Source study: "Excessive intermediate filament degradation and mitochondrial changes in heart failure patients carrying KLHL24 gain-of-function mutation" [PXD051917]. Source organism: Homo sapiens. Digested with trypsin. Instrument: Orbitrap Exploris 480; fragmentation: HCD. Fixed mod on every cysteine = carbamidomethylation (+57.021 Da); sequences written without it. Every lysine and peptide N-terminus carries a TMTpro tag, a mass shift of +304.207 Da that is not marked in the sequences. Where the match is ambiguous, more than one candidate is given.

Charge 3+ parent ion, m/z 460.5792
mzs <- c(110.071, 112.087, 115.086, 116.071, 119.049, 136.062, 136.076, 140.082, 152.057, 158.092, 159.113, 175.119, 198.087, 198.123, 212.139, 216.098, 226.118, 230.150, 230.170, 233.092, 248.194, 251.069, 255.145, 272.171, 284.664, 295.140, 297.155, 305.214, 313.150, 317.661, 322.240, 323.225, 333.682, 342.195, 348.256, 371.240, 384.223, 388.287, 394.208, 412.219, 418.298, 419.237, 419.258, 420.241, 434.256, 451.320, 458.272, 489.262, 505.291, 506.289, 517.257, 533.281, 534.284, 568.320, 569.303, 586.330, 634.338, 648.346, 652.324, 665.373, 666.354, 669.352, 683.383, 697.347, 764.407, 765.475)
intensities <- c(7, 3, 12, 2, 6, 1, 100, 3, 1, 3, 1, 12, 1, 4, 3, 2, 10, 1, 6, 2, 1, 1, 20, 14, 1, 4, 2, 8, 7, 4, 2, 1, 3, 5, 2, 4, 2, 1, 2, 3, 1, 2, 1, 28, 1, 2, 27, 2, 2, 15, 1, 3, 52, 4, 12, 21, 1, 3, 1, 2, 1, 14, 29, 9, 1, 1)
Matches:
  DNYPQSVPR (prob. 99%)
Formula: C54[13C]7H95N15[15N]2O19 | Calculated monoisotopic mass: 1378.7166 Da | Explained intensity: 83% | Cleavages seen: 8 of 8 | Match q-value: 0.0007 | From protein: Unconventional myosin-Ic (MYO1C, O00159) | Protein's organism: Homo sapiens | Measured neutral mass: 1378.716 Da
What each peak is:
immonium R-17 112.087
immonium Y 136.076
y1-17 158.092
y1 175.119
QS-18 internal 198.087
PQ-28 internal 198.123
QS internal 216.098
PQ internal 226.118
y2-17 255.145
y2 272.171
y5-18^2 284.664
PQS-18 internal 295.140
whole tag 305.214
PQS internal 313.150
y6-17^2 333.682
y6^2 342.195
y3 371.240
PQSV internal 412.219
b1 420.241
y4 458.272
a2 506.289
b2-17 517.257
b2 534.284
y5-18 568.320
y5-17 569.303
y5 586.330
y6-18 665.373
y6-17 666.354
a3 669.352
y6 683.383
b3 697.347